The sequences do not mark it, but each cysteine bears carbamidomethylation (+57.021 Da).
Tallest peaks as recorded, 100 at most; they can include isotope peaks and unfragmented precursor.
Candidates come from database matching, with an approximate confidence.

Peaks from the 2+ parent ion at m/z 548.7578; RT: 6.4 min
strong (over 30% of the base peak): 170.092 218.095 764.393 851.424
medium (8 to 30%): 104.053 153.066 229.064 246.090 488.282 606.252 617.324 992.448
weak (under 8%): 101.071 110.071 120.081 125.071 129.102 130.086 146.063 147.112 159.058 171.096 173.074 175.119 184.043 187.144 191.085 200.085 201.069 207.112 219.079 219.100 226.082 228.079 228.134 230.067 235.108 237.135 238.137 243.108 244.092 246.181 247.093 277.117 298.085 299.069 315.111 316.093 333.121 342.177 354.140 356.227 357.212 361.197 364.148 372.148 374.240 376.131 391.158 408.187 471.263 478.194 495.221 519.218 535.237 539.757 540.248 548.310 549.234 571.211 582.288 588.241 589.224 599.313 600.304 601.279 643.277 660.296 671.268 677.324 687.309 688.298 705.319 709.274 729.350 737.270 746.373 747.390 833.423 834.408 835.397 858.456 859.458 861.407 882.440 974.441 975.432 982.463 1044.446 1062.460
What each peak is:
147.112 → y1 +K
246.181 → y2 +V
374.240 → y3 +Q
488.282 → y4 +N
617.324 → y5 +E
764.393 → y6 +F
851.424 → y7 +S
982.463 → y8 +M
246.090 → b2 +NM
333.121 → b3 +S
129.102 → y1-H2O
130.086 → y1-NH3
356.227 → y3-H2O
357.212 → y3-NH3
599.313 → y5-H2O
228.079 → b2-H2O
229.064 → b2-NH3
315.111 → b3-H2O
316.093 → b3-NH3
218.095 → a2
539.757 → p-H2O(2+)
540.248 → p-NH3(2+)
191.085 → internal MS-CO
201.069 → internal MS-H2O
207.112 → internal SF-CO
219.079 → internal MS
226.082 → internal EN-H2O
228.134 → internal QV
235.108 → internal SF
243.108 → internal NQ
244.092 → internal EN
277.117 → internal FE
342.177 → internal NQV
354.140 → internal ENQ-H2O
364.148 → internal SFE
372.148 → internal ENQ
391.158 → internal FEN
478.194 → internal SFEN
519.218 → internal FENQ
101.071 → imm. Q
104.053 → imm. M
120.081 → imm. F
219.100 → a2 M+1
230.067 → b2-NH3 M+1
247.093 → b2 M+1
Assignment: NMSFENQVK, 99%
PTMs: none | Precursor error: -0.8 ppm | Cleavages seen: 8 of 8 | Observed mass: 1095.501 Da | Order not shown by the fragments: none

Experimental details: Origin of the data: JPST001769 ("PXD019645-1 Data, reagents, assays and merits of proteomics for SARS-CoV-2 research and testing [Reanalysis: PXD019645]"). Peptides were generated by digestion with trypsin. The experiment used Orbitrap Fusion Lumos as its mass spectrometer.